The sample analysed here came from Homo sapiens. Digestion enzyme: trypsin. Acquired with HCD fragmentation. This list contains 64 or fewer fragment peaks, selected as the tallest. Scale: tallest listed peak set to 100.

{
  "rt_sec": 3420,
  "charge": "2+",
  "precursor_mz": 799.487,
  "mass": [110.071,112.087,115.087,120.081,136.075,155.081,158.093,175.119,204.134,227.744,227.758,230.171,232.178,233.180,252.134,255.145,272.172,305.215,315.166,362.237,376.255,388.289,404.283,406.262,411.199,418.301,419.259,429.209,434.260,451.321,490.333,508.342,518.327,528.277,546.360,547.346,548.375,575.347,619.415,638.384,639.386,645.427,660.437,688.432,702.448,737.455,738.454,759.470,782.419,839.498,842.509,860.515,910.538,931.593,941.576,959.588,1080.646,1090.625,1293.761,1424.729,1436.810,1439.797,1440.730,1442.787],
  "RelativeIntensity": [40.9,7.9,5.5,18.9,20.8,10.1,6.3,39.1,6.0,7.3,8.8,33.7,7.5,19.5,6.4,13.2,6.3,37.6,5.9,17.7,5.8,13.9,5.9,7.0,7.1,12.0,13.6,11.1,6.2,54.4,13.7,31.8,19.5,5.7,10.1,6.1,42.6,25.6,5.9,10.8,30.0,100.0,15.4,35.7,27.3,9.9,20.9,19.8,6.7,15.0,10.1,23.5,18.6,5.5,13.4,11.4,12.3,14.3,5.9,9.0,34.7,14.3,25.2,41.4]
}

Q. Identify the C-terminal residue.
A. Residue: lysine (K).

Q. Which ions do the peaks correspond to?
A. 305.215: intact tag; 362.237: b1; 419.259: b2; 451.321: y1; 490.333: a3; 508.342: y2; 518.327: b3; 575.347: b4; 639.386: y3; 660.437: a5; 688.432: b5; 738.454: y4; 759.470: b6; 839.498: y5; 842.509: b7-H2O; 860.515: b7; 910.538: y6; 931.593: a8; 941.576: b8-H2O; 959.588: b8; 1080.646: y8; 1090.625: b9

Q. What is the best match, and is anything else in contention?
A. (tmtpro)-GGVGIATVMGK(tmtpro)
How sure: confident, 99%
Other contenders: none close

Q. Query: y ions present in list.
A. y1, y2, y3, y4, y5, y6 and y8.

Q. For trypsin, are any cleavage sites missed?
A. Count: 0.